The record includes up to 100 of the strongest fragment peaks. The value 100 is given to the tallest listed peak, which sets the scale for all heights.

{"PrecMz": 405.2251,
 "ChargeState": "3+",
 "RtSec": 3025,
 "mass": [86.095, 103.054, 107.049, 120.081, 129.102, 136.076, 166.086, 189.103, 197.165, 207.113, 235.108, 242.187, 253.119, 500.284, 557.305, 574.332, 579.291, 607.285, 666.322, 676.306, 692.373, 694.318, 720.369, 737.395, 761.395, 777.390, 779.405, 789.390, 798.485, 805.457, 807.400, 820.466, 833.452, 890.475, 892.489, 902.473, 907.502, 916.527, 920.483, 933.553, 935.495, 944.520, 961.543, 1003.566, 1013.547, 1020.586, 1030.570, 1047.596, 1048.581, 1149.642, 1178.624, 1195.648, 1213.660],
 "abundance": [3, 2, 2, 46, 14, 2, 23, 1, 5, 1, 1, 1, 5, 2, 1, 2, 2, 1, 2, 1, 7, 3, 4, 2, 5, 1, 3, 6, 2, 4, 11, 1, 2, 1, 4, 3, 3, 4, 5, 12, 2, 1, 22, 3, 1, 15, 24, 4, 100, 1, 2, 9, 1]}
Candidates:
1) KILTERGYSF, 0.90
Modifications: none | Theoretical neutral mass: 1212.6503 Da | Precursor error: +2.6 ppm | Explained intensity: 67% | Cleavages seen: 4 of 9 | Observed mass: 1212.653 Da | Order not shown by the fragments: K1-I2, L3-G7
Assignments: {"immonium L/I": 86.095, "immonium F": 120.081, "immonium Y": 136.076, "y1": 166.086, "y2-H2O": 235.108, "b2": 242.187, "y2": 253.119, "int. LTER": 500.284, "b7": 798.485, "a8": 933.553, "b8-NH3": 944.520, "b8": 961.543, "a9": 1020.586, "b9-H2O": 1030.570, "b9": 1048.581, "parent": 1213.660}

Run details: Material from Homo sapiens was analysed. Experimental condition: run type: fraction series; strain: SK-N-MC expressing HLA-A*02:01; material: cells; health: Ewing sarcoma; treatment: untreated; extract: HLA class I peptides (bb7.2 immunoprecipitation); fraction: 10. Enzyme: none (no digestion step). Spectra were acquired on Orbitrap Fusion.